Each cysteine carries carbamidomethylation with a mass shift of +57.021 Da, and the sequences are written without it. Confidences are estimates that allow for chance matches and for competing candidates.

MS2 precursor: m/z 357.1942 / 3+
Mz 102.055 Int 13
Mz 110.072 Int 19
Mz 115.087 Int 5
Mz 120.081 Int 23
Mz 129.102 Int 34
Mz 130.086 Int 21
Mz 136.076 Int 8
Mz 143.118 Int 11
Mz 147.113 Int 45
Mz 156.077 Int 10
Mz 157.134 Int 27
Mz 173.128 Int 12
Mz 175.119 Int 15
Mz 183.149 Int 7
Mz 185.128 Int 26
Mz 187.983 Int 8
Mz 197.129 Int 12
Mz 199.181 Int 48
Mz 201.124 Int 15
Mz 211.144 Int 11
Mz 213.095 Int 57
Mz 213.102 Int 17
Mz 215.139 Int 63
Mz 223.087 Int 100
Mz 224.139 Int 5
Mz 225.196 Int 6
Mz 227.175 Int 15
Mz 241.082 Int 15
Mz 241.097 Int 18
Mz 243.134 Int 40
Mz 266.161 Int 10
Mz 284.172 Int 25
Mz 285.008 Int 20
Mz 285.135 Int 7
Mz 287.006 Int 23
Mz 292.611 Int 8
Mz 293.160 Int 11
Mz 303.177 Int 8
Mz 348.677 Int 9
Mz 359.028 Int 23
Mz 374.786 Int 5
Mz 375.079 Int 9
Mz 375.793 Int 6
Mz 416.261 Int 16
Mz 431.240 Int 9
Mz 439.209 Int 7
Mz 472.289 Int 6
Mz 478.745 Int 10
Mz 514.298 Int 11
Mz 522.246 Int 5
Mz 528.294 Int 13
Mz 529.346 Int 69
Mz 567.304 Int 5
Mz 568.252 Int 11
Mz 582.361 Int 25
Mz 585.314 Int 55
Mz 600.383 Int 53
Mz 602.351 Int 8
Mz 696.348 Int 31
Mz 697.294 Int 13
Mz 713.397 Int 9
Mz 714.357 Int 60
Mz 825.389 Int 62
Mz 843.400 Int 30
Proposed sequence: ILEEGPFHK
Probability correct: 99%
Theoretical neutral mass: 1068.5604 Da
Mass error: +0.4 ppm
Share of listed intensity explained: 40%
Bonds covered: 8 of 8
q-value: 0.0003
Stretches of unproven order: none
Assigned peaks:
147.113 y1
284.172 y2
431.240 y3
528.294 y4
585.314 y5
293.160 y5 2+
714.357 y6
843.400 y7
478.745 y8 2+
227.175 b2
129.102 y1-H2O
130.086 y1-NH3
266.161 y2-H2O
696.348 y6-H2O
348.677 y6-H2O 2+
825.389 y7-H2O
199.181 a2
439.209 internal-GPFH
102.055 E immonium
110.072 H immonium
120.081 F immonium

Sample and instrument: The sample derives from Homo sapiens. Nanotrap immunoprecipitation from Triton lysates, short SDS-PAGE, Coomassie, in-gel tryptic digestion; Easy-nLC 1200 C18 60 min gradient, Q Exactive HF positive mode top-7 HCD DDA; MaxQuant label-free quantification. The sample: strain: HEK293; material: cell lysate pull-down (bound fraction); extract: nanotrap immunoprecipitation. Peptides were produced with trypsin as the protease. The peptides were measured on Q Exactive HF. These are deconvoluted peaks, so an ion of higher charge, the precursor included, can appear at its 1+ m/z.